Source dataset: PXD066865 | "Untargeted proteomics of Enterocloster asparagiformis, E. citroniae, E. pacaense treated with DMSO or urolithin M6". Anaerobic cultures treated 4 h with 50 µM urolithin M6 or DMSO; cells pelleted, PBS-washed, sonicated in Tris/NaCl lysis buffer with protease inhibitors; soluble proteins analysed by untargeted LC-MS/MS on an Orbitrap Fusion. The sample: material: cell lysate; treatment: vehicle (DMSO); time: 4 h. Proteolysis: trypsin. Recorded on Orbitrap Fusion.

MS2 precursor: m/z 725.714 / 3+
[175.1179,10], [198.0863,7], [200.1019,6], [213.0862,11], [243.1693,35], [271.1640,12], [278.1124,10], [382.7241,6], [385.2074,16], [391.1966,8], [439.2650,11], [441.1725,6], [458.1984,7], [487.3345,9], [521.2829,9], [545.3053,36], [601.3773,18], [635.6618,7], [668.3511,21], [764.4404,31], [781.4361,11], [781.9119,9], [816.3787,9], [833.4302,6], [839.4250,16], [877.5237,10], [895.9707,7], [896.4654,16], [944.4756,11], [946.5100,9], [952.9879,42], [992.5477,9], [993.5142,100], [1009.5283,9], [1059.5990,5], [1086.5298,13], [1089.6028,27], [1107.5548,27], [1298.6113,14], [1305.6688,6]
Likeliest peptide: unassigned
Observed mass: 2174.120 Da